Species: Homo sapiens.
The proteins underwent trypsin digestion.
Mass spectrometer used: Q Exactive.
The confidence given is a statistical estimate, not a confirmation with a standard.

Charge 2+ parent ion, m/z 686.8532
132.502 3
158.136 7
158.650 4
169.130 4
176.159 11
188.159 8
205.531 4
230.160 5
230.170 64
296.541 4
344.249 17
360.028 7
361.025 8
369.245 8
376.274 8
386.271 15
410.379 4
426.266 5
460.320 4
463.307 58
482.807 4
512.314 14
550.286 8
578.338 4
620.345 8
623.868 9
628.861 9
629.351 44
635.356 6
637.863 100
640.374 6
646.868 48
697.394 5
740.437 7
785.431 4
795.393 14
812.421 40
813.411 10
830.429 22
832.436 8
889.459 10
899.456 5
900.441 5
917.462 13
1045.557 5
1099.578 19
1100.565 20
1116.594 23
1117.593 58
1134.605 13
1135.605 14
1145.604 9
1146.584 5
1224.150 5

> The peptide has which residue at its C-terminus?
K = lysine.

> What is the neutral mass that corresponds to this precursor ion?
The m/z less the proton mass (1.00728), all multiplied by 2, is 1371.692 Da.

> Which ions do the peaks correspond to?
y1 +K(+229.16) 376.274; y2 +S 463.307; y3 +D 578.338; y4 +G 635.356; b1 +(+229.16)-R 386.271; y6-98 832.436; y7-98 889.459; b2-17 426.266; b3-98 512.314; b4-98 640.374; b5-98 697.394; b6-98 812.421; b7-98 899.456; parent-98^2 637.863; whole tag 230.170

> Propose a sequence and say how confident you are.
(+229.16)-RGS(+79.97)QGDSK(+229.16)
Conf.: 99%

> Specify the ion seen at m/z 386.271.
The peak at m/z 386.271 comes from b1, that is, the first residue (R), charge 1+.

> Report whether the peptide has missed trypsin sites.
Missed cleavage count: 1; located after R1.

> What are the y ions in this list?
y1, y2, y3 and y4.

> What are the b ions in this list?
b1.